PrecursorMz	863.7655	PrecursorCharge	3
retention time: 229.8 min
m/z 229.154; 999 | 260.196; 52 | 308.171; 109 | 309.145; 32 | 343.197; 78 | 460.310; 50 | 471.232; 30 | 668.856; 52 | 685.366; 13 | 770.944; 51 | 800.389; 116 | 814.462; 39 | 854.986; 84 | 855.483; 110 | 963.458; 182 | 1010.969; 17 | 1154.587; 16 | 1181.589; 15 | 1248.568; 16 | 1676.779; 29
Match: GLHYTLDYPGMLDEAKDTILNPL
Posterior probability: 0.90
Other possibilities: -
PTMs: none | Intensity explained: 75% | Backbone bonds with an ion: 9 of 22 | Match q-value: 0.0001 | Protein: L-aspartate oxidase (nadB, Q88MZ2) | Position in protein: 512-534 | Measured neutral mass: 2588.275 Da | Order not shown by the fragments: G1-H3, T5-L6, P9-M11, L12-T18, P22-L23
Peak identities: 229.15 y2; 308.17 b3; 343.20 y3; 471.23 b4; 685.37 b6; 800.39 b7; 963.46 b8; 1010.97 b18(2+); 1248.57 b11

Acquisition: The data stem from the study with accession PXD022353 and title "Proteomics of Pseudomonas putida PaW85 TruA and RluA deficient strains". Sample from Pseudomonas putida KT2440. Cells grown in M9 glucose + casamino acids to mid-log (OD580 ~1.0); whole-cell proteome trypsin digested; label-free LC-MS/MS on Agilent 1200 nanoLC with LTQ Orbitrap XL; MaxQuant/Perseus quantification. Conditions of this sample: strain: PaW85 (KT2440 isogenic); material: whole cells; genotype: truA deletion; medium: M9 glucose + casamino acids; time: mid-log phase. For digestion, trypsin was used. Note that the instrument was LTQ Orbitrap XL.